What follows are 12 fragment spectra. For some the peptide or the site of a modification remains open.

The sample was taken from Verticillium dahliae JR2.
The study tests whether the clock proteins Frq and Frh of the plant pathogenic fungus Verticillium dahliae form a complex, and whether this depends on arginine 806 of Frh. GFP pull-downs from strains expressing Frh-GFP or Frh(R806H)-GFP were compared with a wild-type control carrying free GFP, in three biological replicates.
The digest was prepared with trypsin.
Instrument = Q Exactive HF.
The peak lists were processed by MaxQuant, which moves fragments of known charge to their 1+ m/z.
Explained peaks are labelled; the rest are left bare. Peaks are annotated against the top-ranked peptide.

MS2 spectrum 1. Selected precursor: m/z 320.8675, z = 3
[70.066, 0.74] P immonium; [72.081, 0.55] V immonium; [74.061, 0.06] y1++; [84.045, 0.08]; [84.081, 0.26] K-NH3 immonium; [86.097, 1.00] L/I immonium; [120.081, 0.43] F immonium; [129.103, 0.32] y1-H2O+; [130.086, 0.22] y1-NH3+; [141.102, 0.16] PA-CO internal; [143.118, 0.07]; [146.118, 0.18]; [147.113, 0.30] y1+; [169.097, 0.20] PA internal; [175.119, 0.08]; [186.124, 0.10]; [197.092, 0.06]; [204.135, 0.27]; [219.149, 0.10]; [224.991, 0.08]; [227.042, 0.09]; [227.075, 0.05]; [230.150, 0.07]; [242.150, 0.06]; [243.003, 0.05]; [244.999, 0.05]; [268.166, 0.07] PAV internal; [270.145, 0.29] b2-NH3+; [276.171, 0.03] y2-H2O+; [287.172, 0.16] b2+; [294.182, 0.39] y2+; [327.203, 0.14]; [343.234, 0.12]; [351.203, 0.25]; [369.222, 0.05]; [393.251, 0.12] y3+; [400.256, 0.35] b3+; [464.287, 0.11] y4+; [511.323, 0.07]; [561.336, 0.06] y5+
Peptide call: [Carbamidomethyl]-TKIPAVFK
Match probability: 45%
Next best: TK[Carbamidomethyl]IPAVFK (confidence 25%)
The fragments leave the site open.

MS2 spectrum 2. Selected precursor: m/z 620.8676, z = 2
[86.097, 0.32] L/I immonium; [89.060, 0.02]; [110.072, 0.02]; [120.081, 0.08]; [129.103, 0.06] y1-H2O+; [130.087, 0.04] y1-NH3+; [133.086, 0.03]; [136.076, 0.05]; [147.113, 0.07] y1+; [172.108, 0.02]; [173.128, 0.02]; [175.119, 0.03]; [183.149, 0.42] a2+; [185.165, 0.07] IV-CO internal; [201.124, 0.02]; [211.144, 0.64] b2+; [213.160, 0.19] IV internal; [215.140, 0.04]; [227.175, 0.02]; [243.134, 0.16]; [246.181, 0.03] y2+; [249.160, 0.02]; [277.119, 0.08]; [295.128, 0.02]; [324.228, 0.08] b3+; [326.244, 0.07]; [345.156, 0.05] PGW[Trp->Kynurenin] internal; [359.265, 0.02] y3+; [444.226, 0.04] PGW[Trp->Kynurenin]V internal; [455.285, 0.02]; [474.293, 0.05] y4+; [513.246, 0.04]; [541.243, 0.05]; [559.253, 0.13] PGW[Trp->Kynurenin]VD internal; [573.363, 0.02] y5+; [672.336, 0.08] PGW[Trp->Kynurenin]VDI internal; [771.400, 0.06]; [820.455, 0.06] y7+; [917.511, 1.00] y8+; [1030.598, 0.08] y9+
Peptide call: LPIPGW[Trp->Kynurenin]VDIVK
Match probability: 90%
Precursor mass error: -1.7 ppm
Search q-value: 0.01

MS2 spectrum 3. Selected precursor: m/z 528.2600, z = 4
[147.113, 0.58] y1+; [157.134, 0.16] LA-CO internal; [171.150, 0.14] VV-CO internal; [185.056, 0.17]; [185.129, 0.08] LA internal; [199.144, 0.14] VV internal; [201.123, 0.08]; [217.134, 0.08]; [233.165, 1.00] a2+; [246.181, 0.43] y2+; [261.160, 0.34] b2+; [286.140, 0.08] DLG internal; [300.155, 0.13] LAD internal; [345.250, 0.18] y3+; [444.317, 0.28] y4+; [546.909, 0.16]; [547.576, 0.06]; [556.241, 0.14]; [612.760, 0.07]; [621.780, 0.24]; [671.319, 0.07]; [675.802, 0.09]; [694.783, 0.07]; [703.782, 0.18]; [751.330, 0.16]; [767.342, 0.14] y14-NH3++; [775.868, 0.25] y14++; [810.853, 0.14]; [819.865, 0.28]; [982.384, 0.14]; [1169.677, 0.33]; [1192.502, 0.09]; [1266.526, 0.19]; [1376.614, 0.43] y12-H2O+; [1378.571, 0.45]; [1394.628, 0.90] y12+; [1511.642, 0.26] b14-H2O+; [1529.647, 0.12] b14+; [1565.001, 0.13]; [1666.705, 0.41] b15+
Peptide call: FLADLGVPFEDEGTHVVVK with a calcium ion in place of two protons (+37.947 Da); the site is not settled
Match probability: 40%

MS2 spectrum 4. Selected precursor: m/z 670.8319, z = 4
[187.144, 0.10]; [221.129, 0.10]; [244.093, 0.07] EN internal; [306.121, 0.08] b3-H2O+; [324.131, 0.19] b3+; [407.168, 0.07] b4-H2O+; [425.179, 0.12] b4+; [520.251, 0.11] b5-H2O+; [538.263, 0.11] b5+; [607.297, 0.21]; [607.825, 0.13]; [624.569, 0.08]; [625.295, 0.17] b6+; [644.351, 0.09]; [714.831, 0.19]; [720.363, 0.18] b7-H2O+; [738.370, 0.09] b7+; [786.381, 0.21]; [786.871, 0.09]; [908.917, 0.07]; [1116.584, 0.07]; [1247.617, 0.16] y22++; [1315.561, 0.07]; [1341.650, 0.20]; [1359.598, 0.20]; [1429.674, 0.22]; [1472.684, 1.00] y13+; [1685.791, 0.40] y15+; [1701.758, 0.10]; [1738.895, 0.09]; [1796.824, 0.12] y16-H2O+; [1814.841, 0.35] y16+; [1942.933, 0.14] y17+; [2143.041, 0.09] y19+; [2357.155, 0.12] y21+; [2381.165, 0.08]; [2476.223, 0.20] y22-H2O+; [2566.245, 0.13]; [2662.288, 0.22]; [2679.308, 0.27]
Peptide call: DAHTISLKENVPETVTPLAYETTI plus a calcium ion in place of two protons (+37.947 Da), site not determined
Match probability: 40%

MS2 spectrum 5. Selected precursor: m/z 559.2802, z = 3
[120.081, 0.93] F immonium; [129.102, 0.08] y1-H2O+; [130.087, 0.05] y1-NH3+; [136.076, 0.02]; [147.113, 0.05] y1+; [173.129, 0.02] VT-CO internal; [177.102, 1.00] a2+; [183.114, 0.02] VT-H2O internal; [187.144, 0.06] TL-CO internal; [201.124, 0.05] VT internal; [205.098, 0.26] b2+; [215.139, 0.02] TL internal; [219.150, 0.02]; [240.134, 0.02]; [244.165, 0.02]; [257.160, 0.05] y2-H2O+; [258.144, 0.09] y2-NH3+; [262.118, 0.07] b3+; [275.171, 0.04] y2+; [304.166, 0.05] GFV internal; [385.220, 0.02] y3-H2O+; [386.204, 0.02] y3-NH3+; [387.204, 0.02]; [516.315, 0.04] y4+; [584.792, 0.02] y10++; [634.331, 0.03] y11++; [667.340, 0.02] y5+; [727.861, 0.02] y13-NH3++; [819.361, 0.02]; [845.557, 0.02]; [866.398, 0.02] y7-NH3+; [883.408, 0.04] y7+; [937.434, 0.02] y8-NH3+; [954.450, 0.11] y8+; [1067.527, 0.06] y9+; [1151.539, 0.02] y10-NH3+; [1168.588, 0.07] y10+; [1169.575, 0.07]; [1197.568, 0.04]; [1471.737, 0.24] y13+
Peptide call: GFGFVTLASEELQQK with a sodium ion in place of a proton (+21.982 Da) (unlocalised)
Match probability: 90%

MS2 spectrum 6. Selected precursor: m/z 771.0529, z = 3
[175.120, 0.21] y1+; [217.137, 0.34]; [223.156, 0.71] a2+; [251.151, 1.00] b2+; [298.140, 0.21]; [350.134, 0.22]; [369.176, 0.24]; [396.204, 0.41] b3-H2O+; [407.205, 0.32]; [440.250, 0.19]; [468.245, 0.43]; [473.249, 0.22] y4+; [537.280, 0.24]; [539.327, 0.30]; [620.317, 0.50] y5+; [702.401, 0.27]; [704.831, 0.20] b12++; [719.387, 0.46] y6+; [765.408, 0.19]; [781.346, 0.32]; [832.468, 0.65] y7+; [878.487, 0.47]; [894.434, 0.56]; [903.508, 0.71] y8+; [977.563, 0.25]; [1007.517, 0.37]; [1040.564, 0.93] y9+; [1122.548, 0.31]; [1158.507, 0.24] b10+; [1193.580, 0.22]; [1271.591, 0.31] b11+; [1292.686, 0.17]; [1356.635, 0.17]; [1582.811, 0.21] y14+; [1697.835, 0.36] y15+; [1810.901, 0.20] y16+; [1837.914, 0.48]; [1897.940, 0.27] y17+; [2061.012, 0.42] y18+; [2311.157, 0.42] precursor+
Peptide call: HLYSLN[Deamidated]ANDEIHALVFSPNR
Match probability: 50%
Next best: HLYSLNAN[Deamidated]DEIHALVFSPNR (confidence 40%)
The fragments leave the site open.

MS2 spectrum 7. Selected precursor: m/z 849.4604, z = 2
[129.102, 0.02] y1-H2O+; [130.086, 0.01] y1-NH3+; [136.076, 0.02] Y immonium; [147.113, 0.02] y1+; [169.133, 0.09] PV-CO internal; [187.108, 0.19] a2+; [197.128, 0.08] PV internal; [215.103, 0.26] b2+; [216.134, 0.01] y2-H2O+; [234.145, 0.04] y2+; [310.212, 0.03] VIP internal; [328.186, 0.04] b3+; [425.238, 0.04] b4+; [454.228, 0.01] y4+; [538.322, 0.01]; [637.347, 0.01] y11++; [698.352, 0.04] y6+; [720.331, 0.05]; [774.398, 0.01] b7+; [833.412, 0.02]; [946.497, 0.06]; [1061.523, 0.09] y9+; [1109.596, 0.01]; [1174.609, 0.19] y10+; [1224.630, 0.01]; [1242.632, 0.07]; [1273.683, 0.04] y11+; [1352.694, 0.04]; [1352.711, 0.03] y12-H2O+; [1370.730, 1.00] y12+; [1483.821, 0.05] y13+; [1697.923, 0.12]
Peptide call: DVIPVIDLLPFGYSK with a sodium ion in place of a proton (+21.982 Da); the site is not settled
Match probability: 90%

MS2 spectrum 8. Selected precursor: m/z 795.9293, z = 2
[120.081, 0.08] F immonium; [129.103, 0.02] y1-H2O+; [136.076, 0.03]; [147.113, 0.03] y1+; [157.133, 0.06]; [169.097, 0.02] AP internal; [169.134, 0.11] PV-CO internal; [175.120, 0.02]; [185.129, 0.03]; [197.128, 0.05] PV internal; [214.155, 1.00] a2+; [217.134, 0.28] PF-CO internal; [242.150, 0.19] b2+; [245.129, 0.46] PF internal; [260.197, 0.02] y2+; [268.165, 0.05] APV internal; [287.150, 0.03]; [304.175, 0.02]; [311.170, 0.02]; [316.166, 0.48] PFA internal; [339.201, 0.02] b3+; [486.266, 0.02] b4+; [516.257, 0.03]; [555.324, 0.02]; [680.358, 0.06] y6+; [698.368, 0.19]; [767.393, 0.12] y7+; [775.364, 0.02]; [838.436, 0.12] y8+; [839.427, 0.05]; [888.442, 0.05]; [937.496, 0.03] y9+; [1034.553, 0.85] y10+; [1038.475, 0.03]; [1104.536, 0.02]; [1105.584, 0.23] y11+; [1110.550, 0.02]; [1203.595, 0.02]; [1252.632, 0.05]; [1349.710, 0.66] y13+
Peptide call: [Carbamidomethyl]-ALPFAPVASGFSEIK
Match probability: 70%

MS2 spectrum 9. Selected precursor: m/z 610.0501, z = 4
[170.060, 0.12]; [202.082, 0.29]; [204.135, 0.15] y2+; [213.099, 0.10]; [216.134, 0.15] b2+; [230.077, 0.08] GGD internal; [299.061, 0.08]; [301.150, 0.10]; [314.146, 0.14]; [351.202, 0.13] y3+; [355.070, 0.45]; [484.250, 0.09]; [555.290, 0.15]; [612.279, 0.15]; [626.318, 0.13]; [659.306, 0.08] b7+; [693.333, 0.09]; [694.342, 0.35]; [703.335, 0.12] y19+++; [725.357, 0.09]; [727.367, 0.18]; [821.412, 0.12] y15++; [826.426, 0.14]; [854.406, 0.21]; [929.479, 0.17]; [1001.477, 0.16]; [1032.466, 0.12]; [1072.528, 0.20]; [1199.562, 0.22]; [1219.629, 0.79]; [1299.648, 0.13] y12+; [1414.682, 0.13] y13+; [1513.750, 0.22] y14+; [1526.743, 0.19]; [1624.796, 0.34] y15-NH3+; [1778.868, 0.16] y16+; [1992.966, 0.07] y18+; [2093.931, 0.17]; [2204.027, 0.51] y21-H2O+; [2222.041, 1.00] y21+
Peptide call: SKGGDVDHQVDAALDSLLVQFGK and a potassium ion in place of a proton (+37.956 Da), position not fixed by the fragments
Match probability: 40%

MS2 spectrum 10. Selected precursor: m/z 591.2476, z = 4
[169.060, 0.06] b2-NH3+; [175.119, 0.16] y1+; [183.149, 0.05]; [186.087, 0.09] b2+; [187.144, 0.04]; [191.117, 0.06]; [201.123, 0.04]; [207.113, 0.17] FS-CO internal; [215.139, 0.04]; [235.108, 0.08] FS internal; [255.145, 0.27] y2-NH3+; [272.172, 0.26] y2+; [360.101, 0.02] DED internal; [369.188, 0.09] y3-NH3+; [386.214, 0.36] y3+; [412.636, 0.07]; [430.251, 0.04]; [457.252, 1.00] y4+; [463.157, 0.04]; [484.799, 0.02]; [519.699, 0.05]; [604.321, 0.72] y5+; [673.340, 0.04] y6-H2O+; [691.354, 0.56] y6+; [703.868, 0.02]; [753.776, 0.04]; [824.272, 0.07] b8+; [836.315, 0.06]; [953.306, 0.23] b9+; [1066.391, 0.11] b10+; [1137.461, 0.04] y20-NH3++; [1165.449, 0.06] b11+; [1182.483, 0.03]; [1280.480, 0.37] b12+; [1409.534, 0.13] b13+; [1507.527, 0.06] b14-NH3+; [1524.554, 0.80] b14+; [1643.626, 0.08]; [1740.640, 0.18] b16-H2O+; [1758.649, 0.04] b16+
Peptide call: ANWGNAGDEIVDEDFSFANPR plus a calcium ion in place of two protons (+37.947 Da), site not determined
Match probability: 90%

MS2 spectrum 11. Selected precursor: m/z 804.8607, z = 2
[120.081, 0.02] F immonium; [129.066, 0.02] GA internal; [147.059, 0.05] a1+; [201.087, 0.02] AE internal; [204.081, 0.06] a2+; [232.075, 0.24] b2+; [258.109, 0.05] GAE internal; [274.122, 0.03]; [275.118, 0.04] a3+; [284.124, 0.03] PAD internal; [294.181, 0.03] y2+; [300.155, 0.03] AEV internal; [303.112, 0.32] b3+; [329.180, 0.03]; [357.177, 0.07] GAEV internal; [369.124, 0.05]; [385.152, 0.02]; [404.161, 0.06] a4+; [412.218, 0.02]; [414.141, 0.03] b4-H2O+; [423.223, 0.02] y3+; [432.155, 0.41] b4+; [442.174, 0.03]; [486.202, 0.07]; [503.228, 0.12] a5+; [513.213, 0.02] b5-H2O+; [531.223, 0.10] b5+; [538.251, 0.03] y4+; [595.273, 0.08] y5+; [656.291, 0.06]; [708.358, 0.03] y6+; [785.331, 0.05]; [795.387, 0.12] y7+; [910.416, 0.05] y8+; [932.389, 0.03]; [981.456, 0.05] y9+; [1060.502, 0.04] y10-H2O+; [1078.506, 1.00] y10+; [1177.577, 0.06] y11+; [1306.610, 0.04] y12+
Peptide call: [Carbamyl]-MGAEVPADSLGDEFK
Match probability: 85%
Precursor mass error: -4.3 ppm
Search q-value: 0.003

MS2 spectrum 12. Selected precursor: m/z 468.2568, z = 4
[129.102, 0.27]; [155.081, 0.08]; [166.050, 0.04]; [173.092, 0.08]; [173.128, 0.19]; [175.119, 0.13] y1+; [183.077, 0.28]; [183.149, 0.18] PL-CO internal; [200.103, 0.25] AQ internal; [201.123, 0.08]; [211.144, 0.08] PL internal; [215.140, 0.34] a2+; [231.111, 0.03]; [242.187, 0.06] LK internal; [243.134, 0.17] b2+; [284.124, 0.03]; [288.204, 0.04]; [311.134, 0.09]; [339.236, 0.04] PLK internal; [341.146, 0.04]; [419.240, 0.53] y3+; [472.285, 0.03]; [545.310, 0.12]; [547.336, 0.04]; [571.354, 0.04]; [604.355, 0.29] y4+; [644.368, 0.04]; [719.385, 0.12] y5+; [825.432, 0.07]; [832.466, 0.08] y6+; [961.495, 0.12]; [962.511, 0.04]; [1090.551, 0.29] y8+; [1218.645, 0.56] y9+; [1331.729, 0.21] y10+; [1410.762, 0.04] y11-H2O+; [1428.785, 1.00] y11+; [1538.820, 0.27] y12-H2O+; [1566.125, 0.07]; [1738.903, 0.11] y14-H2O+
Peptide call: LEAQPLKEELDK[Carbamidomethyl]PFR
Match probability: 55%
Next best: LEAQPLKEELD[Carbamidomethyl]KPFR (confidence 15%)
The fragments leave the site open.